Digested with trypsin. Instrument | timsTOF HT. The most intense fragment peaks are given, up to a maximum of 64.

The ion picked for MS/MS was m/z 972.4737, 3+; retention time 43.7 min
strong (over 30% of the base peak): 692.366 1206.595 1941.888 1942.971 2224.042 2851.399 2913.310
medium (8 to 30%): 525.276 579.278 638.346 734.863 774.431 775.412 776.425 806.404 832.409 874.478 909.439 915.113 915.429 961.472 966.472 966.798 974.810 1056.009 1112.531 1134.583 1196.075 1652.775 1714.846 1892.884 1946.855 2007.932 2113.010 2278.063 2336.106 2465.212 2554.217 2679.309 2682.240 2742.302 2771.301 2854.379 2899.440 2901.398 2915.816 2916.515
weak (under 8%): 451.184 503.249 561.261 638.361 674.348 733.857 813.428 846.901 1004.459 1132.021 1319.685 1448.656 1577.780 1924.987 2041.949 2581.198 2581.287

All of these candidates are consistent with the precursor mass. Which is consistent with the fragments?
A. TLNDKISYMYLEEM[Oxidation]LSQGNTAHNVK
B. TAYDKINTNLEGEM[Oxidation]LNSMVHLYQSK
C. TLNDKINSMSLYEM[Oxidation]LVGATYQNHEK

TAYDKINTNLEGEM[Oxidation]LNSMVHLYQSK, candidate B. b and y ions that find a matching peak: 0 for A, 21 for B and 0 for C.

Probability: 99%
Peak identities:
- 525.28: y4
- 638.35: y5
- 775.41: y6
- 874.48: y7
- 1206.60: y10
- 1319.69: y11
- 733.86: y12²⁺
- 1652.78: y14
- 2224.04: y19
- 1112.53: y19²⁺
- 2465.21: y21
- 915.11: y23³⁺
- 451.18: b4
- 579.28: b5
- 692.37: b6
- 806.40: b7
- 1134.58: b10
- 2041.95: b18
- 2278.06: b20
- 1196.08: b21²⁺
- 2554.22: b22
- 2682.24: b23
- 2679.31: y23-CH4SO
- 561.26: b5-H2O
- 674.35: b6-H2O
- 1004.46: b9-NH3
- 846.90: b15-NH3²⁺
- 1892.88: b17-H2O
- 966.47: precursor-H2O³⁺
- 966.80: precursor-NH3³⁺